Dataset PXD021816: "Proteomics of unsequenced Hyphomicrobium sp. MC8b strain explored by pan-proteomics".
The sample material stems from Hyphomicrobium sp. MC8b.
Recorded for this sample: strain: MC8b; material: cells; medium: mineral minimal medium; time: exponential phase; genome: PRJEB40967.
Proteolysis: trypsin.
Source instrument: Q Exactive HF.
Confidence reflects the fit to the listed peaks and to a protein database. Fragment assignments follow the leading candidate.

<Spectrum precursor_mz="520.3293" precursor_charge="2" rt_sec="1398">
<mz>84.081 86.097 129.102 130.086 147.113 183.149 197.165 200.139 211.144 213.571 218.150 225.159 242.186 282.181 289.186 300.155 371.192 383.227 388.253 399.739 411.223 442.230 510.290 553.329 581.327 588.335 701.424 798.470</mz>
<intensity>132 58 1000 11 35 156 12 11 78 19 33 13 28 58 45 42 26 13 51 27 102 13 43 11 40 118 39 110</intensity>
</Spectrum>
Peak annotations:
* 84.081 = imm. K-NH3
* 86.097 = imm. L/I
* 129.102 = y1-H2O
* 130.086 = y1-NH3
* 147.113 = y1
* 200.139 = y2-H2O
* 218.150 = y2
* 225.159 = b2-NH3
* 242.186 = b2
* 282.181 = internal PIA
* 289.186 = y3
* 300.155 = internal AEV
* 371.192 = internal AEVA
* 388.253 = y4
* 399.739 = y8++
* 411.223 = internal PIAE
* 510.290 = internal PIAEV
* 581.327 = internal PIAEVA
* 588.335 = y6
* 701.424 = y7
* 798.470 = y8
ID: IKPIAEVAAK (99%)
Mods: none
Elemental formula: C48H86N12O13
Precursor error: +0.3 ppm
Intensity explained: 87%
Bond coverage: 7 of 9
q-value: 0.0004
From protein: Formate--tetrahydrofolate ligase (fhs, A0A1I7NRS2)
Residues whose order the peaks leave open: I1-K2, A5-E6